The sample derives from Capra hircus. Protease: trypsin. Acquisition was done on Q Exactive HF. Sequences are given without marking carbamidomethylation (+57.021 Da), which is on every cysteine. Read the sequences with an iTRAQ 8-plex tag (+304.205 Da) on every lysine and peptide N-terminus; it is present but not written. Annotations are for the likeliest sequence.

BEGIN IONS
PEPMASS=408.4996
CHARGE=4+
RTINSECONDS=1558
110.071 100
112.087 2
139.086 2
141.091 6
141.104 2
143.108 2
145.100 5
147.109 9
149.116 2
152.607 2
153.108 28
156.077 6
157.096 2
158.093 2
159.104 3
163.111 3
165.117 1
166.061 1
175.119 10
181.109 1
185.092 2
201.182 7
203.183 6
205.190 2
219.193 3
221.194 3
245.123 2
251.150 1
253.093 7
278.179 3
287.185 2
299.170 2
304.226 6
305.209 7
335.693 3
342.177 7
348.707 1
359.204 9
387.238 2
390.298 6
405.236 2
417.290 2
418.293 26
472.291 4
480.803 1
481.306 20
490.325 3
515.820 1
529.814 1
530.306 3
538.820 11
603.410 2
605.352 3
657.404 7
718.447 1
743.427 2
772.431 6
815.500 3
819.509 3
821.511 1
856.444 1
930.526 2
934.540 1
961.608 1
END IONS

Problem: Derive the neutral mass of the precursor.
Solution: 1629.969 Da. Working: subtract the proton mass 1.00728 from the m/z, then multiply by 4.

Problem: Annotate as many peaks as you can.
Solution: 175.12 (y_1 +R), 359.20 (y_3 +PS), 472.29 (y_4 +L), 961.61 (y_6 +GK), 481.31 (y_6++), 538.82 (y_7++ +N[+0.9840]), 405.24 (y_8+++ +H), 418.29 (b_1 +L), 278.18 (b_2++ +H), 335.69 (b_3++ +N[+0.9840]), 387.24 (b_5+++ +GK), 158.09 (y_1-NH3), 245.12 (y_2-NH3), 342.18 (y_3-NH3), 529.81 (y_7-H2O++), 530.31 (y_7-NH3++), 390.30 (a_1), 157.10 (int(PS-CO)), 185.09 (int(PS)), 253.09 (int(HN[+0.9840])), 490.33 (int(GK)), 603.41 (int(GKL)), 605.35 (int(N[+0.9840]GK)), 110.07 (imm H), 112.09 (imm R-NH3)

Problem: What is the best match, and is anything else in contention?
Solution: LHN[+0.9840]GKLPSR
ID confidence: 98%

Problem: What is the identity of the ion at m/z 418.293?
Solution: m/z 418.293, ion b_1, the first residue (L), charge 1+.

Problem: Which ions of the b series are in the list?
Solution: b1, b2, b3 and b5.

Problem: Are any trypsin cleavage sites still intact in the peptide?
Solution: No cut occurred after K5, so the count is 1.

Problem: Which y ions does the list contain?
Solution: y1, y3, y4, y6, y7 and y8.